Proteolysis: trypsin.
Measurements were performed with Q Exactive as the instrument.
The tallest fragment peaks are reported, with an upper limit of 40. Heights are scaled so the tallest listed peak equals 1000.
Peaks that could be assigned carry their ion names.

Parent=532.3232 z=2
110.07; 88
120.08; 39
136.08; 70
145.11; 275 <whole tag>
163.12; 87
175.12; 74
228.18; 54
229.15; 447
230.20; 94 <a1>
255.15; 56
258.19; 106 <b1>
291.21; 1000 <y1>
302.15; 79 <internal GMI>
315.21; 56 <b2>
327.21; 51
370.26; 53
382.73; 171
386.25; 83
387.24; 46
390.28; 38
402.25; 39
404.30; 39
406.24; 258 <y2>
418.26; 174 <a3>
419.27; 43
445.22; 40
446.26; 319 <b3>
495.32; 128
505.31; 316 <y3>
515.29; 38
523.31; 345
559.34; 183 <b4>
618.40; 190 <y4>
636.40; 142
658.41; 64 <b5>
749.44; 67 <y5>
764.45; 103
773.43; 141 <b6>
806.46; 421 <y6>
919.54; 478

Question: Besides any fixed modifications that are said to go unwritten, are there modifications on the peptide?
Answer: Yes. Present: an iTRAQ 4-plex tag on the N-terminus and an iTRAQ 4-plex tag on K7.

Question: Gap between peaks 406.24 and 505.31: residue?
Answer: Gap: 99.07 | Match: valine (V) | Residue mass: 99.07

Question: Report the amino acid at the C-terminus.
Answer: The residue is lysine (K).

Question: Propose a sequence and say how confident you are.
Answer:
  [iTRAQ4plex]-LGMIVDK[iTRAQ4plex] [near certain, 99%]

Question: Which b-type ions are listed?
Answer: b1, b2, b3, b4, b5 and b6.

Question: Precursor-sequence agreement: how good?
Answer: The deviation from the calculated m/z of 532.3248 is -3.0 ppm.

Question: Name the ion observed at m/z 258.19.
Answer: The signal at m/z 258.19 corresponds to b1, namely the first residue (L), charge 1+.

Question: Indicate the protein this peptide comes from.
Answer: Calumenin (Calu, Q6XLQ8), residues 73 to 79.